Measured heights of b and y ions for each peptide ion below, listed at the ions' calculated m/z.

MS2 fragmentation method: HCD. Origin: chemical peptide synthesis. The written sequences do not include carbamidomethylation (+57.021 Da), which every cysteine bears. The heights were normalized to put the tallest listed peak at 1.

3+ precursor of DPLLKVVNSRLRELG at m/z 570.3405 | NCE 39
mz[1043.596] = 0.010 (y9);
mz[944.527] = 0.010 (y8);
mz[797.494] = 0.040 (y14++);
mz[748.967] = 0.450 (y13++);
mz[692.425] = 1.000 (y12++);
mz[635.883] = 0.790 (y11++);
mz[587.351] = 0.030 (y5);
mz[571.836] = 0.350 (y10++);
mz[522.301] = 0.090 (y9++);
mz[474.267] = 0.020 (y4);
mz[472.767] = 0.020 (y8++);
mz[439.255] = 0.020 (b4);
mz[326.171] = 0.150 (b3);
mz[213.087] = 0.180 (b2);
mz[189.123] = 0.010 (y2)

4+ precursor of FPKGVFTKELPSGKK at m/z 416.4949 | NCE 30
mz[1034.567] = 0.020 (b9);
mz[987.583] = 0.030 (y9);
mz[905.524] = 0.030 (b8);
mz[886.536] = 0.050 (y8);
mz[777.429] = 0.120 (b7);
mz[758.441] = 0.250 (y7);
mz[709.922] = 0.150 (y13++);
mz[676.382] = 0.090 (b6);
mz[645.874] = 0.330 (y12++);
mz[629.398] = 0.170 (y6);
mz[617.364] = 0.020 (y11++);
mz[574.329] = 0.430 (b10++);
mz[567.830] = 0.170 (y10++);
mz[529.313] = 0.320 (b5);
mz[517.787] = 0.330 (b9++);
mz[516.314] = 1.000 (y5);
mz[505.968] = 0.490 (y14+++);
mz[494.295] = 0.230 (y9++);
mz[473.617] = 0.130 (y13+++);
mz[453.266] = 0.090 (b8++);
mz[443.771] = 0.210 (y8++);
mz[430.919] = 0.020 (y12+++);
mz[430.245] = 0.120 (b4);
mz[419.261] = 0.920 (y4);
mz[389.218] = 0.020 (b7++);
mz[379.724] = 0.370 (y7++);
mz[378.889] = 0.040 (y10+++);
mz[373.223] = 0.070 (b3);
mz[338.694] = 0.010 (b6++);
mz[332.229] = 0.330 (y3);
mz[329.866] = 0.020 (y9+++);
mz[315.203] = 0.050 (y6++);
mz[296.183] = 0.050 (y8+++);
mz[275.208] = 0.110 (y2);
mz[265.160] = 0.020 (b5++);
mz[258.661] = 0.460 (y5++);
mz[245.128] = 0.130 (b2);
mz[166.618] = 0.020 (y3++);
mz[147.113] = 0.370 (y1)

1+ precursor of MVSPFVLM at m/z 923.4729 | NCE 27
mz[774.422] = 0.320 (b7);
mz[693.364] = 0.280 (y6);
mz[661.338] = 0.740 (b6);
mz[606.332] = 1.000 (y5);
mz[562.269] = 0.620 (b5);
mz[509.279] = 0.060 (y4);
mz[415.201] = 0.050 (b4);
mz[362.211] = 0.090 (y3);
mz[318.148] = 0.120 (b3);
mz[263.142] = 0.050 (y2);
mz[231.116] = 0.050 (b2)

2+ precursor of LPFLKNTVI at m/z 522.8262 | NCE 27
mz[931.561] = 0.160 (y8);
mz[913.551] = 0.110 (b8);
mz[834.508] = 0.370 (y7);
mz[814.482] = 0.130 (b7);
mz[713.434] = 0.030 (b6);
mz[687.440] = 0.160 (y6);
mz[599.392] = 0.030 (b5);
mz[574.356] = 0.090 (y5);
mz[471.297] = 0.030 (b4);
mz[466.284] = 1.000 (y8++);
mz[457.279] = 0.140 (b8++);
mz[417.758] = 0.030 (y7++);
mz[407.745] = 0.070 (b7++);
mz[358.213] = 0.080 (b3);
mz[231.170] = 0.070 (y2);
mz[211.144] = 0.160 (b2);
mz[132.102] = 0.230 (y1)